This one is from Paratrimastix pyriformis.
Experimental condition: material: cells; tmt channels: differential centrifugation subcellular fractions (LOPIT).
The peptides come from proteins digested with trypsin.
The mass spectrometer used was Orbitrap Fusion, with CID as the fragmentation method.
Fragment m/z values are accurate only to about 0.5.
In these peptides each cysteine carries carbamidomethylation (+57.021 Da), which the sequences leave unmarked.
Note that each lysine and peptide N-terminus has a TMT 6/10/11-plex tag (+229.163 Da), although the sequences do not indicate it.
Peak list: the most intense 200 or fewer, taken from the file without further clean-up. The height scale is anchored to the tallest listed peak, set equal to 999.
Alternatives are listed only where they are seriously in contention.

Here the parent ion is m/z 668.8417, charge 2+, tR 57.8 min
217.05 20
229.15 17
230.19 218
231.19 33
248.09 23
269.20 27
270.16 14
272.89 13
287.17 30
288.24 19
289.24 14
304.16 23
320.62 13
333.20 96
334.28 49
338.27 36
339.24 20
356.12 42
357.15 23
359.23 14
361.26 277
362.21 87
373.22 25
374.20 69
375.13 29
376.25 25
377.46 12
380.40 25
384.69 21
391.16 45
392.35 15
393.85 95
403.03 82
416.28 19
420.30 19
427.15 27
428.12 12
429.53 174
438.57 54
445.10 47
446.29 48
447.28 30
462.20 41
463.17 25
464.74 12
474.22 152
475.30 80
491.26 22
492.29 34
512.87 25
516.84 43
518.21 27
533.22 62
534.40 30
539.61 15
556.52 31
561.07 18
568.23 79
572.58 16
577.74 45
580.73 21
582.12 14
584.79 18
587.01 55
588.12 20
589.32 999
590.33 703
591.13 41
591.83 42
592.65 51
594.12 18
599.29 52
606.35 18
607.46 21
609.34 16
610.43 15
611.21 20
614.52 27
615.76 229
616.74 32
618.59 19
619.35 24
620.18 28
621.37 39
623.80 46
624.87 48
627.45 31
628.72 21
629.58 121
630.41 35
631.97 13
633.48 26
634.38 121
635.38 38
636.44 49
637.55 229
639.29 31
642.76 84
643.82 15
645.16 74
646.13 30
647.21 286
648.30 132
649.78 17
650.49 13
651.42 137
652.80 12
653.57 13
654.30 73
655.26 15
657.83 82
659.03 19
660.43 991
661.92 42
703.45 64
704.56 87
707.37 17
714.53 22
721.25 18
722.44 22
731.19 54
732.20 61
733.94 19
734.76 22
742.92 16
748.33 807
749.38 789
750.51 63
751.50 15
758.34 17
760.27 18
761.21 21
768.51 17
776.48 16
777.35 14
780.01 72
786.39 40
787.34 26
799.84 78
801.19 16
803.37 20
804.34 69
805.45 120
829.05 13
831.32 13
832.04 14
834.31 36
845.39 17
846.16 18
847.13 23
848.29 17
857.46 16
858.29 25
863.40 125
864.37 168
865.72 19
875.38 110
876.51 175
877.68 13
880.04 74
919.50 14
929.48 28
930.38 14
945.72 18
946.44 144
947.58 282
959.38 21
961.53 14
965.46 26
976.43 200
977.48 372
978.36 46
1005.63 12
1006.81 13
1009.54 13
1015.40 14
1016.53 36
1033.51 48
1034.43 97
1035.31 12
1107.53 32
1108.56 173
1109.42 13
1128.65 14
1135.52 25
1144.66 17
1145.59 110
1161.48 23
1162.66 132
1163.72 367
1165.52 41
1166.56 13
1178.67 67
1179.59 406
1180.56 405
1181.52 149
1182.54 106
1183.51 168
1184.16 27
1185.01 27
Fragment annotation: 304.16: y2, 391.16: y3, 462.20: y4, 533.22: y5, 634.38: y6, 748.33: y7, 863.40: y8, 976.43: y9, 361.26: b1, 474.22: b2, 589.32: b3, 804.34: b5, 875.38: b6, 946.44: b7, 1033.51: b8, 1162.66: b9, 959.38: y9-17, 786.39: b5-18, 929.48: b7-17, 1016.53: b8-17, 1145.59: b9-17, 333.20: a1, 446.29: a2, 362.21: b1 iso1, 392.35: y3 iso1, 635.38: y6 iso1, 930.38: b7-17 iso1
Best candidate: MLDNTAASER (99%)
Mods: only the fixed ones | Calculated monoisotopic mass: 1335.6656 Da | Mass error: +2.5 ppm | Bonds covered: 9 of 9 | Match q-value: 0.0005 | Measured neutral mass: 1335.669 Da | Stretches of unproven order: none